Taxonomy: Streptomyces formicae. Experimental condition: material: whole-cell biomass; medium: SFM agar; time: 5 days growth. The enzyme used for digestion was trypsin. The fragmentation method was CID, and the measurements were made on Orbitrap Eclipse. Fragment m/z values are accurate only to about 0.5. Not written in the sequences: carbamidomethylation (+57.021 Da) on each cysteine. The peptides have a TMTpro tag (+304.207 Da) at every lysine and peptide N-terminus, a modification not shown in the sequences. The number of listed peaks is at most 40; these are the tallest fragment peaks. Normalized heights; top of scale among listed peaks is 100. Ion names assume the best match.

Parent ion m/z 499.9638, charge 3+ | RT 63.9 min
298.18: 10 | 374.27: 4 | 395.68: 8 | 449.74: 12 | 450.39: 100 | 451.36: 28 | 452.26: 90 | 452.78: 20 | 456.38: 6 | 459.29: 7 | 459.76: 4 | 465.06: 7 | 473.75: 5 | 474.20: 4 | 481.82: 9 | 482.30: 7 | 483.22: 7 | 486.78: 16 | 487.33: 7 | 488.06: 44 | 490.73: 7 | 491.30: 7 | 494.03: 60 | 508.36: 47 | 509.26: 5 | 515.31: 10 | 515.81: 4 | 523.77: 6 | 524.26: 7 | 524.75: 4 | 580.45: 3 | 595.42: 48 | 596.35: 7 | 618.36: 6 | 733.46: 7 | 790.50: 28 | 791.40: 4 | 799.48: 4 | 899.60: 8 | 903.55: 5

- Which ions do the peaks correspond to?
  * 451.36 = y1
* 508.36 = y2
* 595.42 = y3
* 298.18 = y3^2
* 618.36 = b3
* 733.46 = b4
* 790.50 = b5
* 395.68 = b5^2
* 903.55 = b6
* 452.26 = b6^2
* 486.78 = b7-H2O^2
* 515.31 = b8-H2O^2
* 494.03 = precursor-H2O^3
* 509.26 = y2 iso1
* 596.35 = y3 iso1
* 791.40 = b5 iso1

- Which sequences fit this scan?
  1. ELADGLSGK (99%)

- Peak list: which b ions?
  b3, b4, b5 and b6.

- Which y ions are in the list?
  y1, y2 and y3.

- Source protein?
  DUF3558 domain-containing protein (KY5_4573c, A0A291QD14), residues 303 to 311.

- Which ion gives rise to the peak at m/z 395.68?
  The peak at m/z 395.68 comes from b5^2, that is, the first 5 residues (ELADG), charge 2+.